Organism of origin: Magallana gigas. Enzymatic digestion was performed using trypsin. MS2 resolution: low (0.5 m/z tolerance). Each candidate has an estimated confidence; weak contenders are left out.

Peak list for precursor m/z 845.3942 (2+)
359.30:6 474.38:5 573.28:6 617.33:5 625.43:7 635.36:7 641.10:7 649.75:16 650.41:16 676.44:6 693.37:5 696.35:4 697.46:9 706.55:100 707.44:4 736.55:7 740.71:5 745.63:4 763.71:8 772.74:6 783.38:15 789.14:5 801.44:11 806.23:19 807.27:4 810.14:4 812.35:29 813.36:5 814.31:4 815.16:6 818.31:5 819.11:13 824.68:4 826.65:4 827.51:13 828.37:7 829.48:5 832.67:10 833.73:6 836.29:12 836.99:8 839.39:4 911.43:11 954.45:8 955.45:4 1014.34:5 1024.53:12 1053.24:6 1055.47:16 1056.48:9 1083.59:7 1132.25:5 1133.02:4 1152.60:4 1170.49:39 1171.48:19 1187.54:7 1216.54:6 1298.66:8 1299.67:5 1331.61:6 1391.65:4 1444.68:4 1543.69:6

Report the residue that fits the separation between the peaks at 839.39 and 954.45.
The step is 115.06; aspartate (D) has residue mass 115.03 and matches it.

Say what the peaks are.
359.30	y3
474.38	y4
617.33	b5-H2O
635.36	b5
649.75	y11^2+
676.44	y6
697.46	y12-H2O^2+
706.55	y12^2+
836.29	parent-H2O^2+
839.39	y7
954.45	y8
955.45	y8 isotope
1014.34	b8
1055.47	y9
1056.48	y9 isotope
1083.59	b9-H2O
1152.60	y10-H2O
1170.49	y10
1171.48	y10 isotope
1216.54	b10
1298.66	y11
1299.67	y11 isotope
1331.61	b11
1444.68	b12
1543.69	b13

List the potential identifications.
YDIKDTDYSDDLVK (0.99)

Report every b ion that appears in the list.
b5, b8, b10, b11, b12 and b13.